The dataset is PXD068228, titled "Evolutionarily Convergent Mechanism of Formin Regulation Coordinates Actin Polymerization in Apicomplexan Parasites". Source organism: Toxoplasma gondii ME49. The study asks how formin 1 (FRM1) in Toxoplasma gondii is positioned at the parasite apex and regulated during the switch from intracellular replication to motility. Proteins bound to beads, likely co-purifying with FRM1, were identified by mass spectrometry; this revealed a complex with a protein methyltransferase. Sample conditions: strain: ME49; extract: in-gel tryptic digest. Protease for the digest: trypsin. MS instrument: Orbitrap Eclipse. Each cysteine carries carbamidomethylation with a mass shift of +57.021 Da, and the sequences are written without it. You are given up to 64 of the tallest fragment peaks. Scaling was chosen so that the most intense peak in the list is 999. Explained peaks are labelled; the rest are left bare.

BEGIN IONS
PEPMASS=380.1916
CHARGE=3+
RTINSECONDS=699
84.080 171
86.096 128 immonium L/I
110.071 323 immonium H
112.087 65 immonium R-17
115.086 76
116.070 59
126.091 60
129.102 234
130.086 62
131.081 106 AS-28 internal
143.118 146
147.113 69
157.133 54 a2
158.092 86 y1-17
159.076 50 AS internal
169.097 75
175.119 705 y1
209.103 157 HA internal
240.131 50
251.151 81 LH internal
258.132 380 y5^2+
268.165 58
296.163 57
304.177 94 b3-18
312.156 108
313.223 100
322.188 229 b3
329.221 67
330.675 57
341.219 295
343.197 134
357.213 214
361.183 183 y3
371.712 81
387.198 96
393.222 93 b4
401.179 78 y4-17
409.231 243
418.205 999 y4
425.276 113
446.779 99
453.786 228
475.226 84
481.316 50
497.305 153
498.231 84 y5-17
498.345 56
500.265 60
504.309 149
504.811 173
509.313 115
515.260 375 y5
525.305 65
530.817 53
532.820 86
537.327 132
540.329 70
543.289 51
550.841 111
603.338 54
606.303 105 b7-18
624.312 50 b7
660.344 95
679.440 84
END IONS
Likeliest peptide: ALHASGSPGGER - 0.99
Elemental formula: C46H75N17O17
Monoisotopic mass: 1137.5527 Da
Error: +0.3 ppm
Intensity explained: 49%
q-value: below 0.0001
Species: Toxoplasma gondii
Residues the ladder does not order: A1-H3, S5-S7, G10-E11